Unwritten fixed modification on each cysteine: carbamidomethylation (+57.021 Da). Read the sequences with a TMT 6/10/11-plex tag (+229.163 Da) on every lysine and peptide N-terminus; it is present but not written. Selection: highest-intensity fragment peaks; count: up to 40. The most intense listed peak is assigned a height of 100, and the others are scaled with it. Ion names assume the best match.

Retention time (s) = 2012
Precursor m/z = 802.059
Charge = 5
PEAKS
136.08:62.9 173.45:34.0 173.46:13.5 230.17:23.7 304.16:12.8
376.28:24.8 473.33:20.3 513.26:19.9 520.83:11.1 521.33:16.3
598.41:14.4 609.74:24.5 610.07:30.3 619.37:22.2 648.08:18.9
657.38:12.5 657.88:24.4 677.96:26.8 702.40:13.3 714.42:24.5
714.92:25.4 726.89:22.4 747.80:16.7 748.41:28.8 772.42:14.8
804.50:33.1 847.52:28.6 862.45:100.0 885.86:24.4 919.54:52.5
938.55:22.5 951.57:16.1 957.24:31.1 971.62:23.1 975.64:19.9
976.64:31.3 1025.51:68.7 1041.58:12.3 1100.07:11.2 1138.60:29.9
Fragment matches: 376.28 y1 | 677.96 y9^2 | 609.74 y11^3 | 619.37 b3 | 748.41 b4 | 862.45 b5 | 1025.51 b6 | 1138.60 b7 | 136.08 immonium Y | 230.17 whole tag | 610.07 y11^3 13C
First choice: EFLENYLLTDEGLEAVNKDKPLGAVALK (prob. 90%)
PTMs: only the fixed ones | Theoretical neutral mass: 4005.2850 Da | Intensity explained: 42% | Cleavages seen: 8 of 27 | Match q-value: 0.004 | Protein's organism: Escherichia coli | Neutral mass: 4005.259 Da | Order not shown by the fragments: E1-L3, L8-N17, K18-D19, K20-L27

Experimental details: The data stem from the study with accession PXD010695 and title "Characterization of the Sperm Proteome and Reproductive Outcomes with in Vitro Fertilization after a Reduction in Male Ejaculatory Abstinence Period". Source organism: Homo sapiens. Sperm proteins digested with trypsin; label-free LC-MS/MS proteomics and analysis of lysine modifications (trimethyl, butyryl, propionyl, malonyl). The proteins had been digested by trypsin. MS/MS on Orbitrap Fusion, fragmentation by HCD.